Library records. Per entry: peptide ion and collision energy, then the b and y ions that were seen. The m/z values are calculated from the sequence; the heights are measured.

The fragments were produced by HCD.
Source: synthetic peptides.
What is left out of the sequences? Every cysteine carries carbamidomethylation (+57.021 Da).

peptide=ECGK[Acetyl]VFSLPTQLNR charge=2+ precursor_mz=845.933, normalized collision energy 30
pico m/z 175.119, int. 6 <y1>
pico m/z 289.162, int. 7 <y2>
pico m/z 290.081, int. 6 <b2>
pico m/z 402.246, int. 7 <y3>
pico m/z 517.208, int. 15 <b4>
pico m/z 530.305, int. 2 <y4>
pico m/z 616.276, int. 8 <b5>
pico m/z 631.352, int. 1 <y5>
pico m/z 728.405, int. 100 <y6>
pico m/z 763.344, int. 1 <b6>
pico m/z 841.489, int. 22 <y7>
pico m/z 928.521, int. 49 <y8>
pico m/z 1075.589, int. 98 <y9>
pico m/z 1174.658, int. 47 <y10>
pico m/z 1401.785, int. 9 <y12>

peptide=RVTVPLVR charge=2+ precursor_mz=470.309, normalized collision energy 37
pico m/z 175.119, int. 100 <y1>
pico m/z 274.187, int. 6 <y2>
pico m/z 277.176, int. 7 <b5++>
pico m/z 357.224, int. 3 <b3>
pico m/z 456.293, int. 46 <b4>
pico m/z 484.324, int. 24 <y4>
pico m/z 553.346, int. 2 <b5>
pico m/z 583.393, int. 9 <y5>
pico m/z 666.430, int. 43 <b6>
pico m/z 684.440, int. 33 <y6>
pico m/z 765.498, int. 11 <b7>
pico m/z 783.509, int. 25 <y7>

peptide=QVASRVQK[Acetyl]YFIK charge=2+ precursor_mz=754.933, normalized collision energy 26
pico m/z 147.113, int. 56 <y1>
pico m/z 228.134, int. 15 <b2>
pico m/z 260.197, int. 55 <y2>
pico m/z 299.171, int. 4 <b3>
pico m/z 407.265, int. 39 <y3>
pico m/z 470.272, int. 62 <b8++>
pico m/z 542.305, int. 3 <b5>
pico m/z 551.804, int. 100 <b9++>
pico m/z 570.329, int. 21 <y4>
pico m/z 625.338, int. 78 <b10++>
pico m/z 641.373, int. 20 <b6>
pico m/z 681.880, int. 17 <b11++>
pico m/z 690.904, int. 3 <y11++>
pico m/z 740.434, int. 17 <y5>
pico m/z 769.432, int. 19 <b7>
pico m/z 939.537, int. 34 <b8>
pico m/z 1102.600, int. 53 <b9>
pico m/z 1249.669, int. 92 <b10>
pico m/z 1281.731, int. 19 <y10>
pico m/z 1362.753, int. 54 <b11>
pico m/z 1380.800, int. 4 <y11>

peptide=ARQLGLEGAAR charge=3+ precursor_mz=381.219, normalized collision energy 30
pico m/z 159.100, int. 3 <y3++>
pico m/z 175.119, int. 25 <y1>
pico m/z 187.611, int. 3 <y4++>
pico m/z 228.146, int. 9 <b2>
pico m/z 246.156, int. 18 <y2>
pico m/z 263.658, int. 3 <b5++>
pico m/z 317.193, int. 12 <y3>
pico m/z 356.204, int. 20 <b3>
pico m/z 374.215, int. 91 <y4>
pico m/z 469.288, int. 6 <b4>
pico m/z 503.257, int. 62 <y5>
pico m/z 526.310, int. 100 <b5>
pico m/z 616.341, int. 6 <y6>
pico m/z 639.394, int. 32 <b6>
pico m/z 673.363, int. 5 <y7>
pico m/z 768.436, int. 2 <b7>

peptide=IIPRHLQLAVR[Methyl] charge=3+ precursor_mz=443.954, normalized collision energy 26
pico m/z 189.135, int. 2 <y1>
pico m/z 227.175, int. 4 <b2>
pico m/z 359.240, int. 1 <y3>
pico m/z 472.324, int. 3 <y4>
pico m/z 552.343, int. 100 <y9++>
pico m/z 600.383, int. 2 <y5>
pico m/z 608.885, int. 3 <y10++>
pico m/z 617.388, int. 1 <b5>

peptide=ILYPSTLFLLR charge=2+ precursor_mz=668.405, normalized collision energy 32
pico m/z 175.119, int. 4 <y1>
pico m/z 227.175, int. 51 <b2>
pico m/z 288.203, int. 1 <y2>
pico m/z 390.239, int. 4 <b3>
pico m/z 401.287, int. 2 <y3>
pico m/z 473.790, int. 32 <y8++>
pico m/z 548.355, int. 9 <y4>
pico m/z 555.321, int. 19 <y9++>
pico m/z 661.440, int. 5 <y5>
pico m/z 762.487, int. 9 <y6>
pico m/z 849.519, int. 22 <y7>
pico m/z 946.572, int. 100 <y8>
pico m/z 1109.635, int. 31 <y9>
pico m/z 1222.719, int. 3 <y10>

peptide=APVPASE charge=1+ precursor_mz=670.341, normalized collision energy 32
pico m/z 169.097, int. 30 <b2>
pico m/z 235.092, int. 14 <y2>
pico m/z 268.166, int. 6 <b3>
pico m/z 306.130, int. 5 <y3>
pico m/z 365.218, int. 3 <b4>
pico m/z 403.182, int. 100 <y4>
pico m/z 436.255, int. 2 <b5>
pico m/z 502.251, int. 4 <y5>

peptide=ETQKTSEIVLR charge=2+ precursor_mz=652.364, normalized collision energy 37
pico m/z 175.119, int. 19 <y1>
pico m/z 231.098, int. 2 <b2>
pico m/z 288.203, int. 6 <y2>
pico m/z 387.271, int. 9 <y3>
pico m/z 473.290, int. 6 <y8++>
pico m/z 500.355, int. 18 <y4>
pico m/z 587.843, int. 1 <y10++>
pico m/z 629.398, int. 12 <y5>
pico m/z 716.430, int. 48 <y6>
pico m/z 817.478, int. 100 <y7>
pico m/z 945.573, int. 47 <y8>
pico m/z 1073.631, int. 11 <y9>

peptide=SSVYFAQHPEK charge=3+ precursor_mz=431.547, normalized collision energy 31
pico m/z 147.113, int. 18 <y1>
pico m/z 175.071, int. 35 <b2>
pico m/z 187.108, int. 9 <y3++>
pico m/z 274.140, int. 4 <b3>
pico m/z 276.155, int. 7 <y2>
pico m/z 355.185, int. 11 <y6++>
pico m/z 373.208, int. 68 <y3>
pico m/z 428.719, int. 31 <y7++>
pico m/z 510.267, int. 45 <y4>
pico m/z 603.301, int. 4 <y10++>
pico m/z 638.326, int. 16 <y5>
pico m/z 709.363, int. 100 <y6>
pico m/z 856.431, int. 75 <y7>
pico m/z 1019.495, int. 18 <y8>

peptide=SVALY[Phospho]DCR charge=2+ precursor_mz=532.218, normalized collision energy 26
pico m/z 175.119, int. 3 <y1>
pico m/z 187.108, int. 44 <b2>
pico m/z 258.145, int. 27 <b3>
pico m/z 335.150, int. 18 <y2>
pico m/z 371.229, int. 2 <b4>
pico m/z 403.649, int. 19 <y5++>
pico m/z 439.167, int. 88 <y6++>
pico m/z 450.177, int. 7 <y3>
pico m/z 488.702, int. 4 <y7++>
pico m/z 693.206, int. 52 <y4>
pico m/z 806.290, int. 39 <y5>
pico m/z 877.327, int. 100 <y6>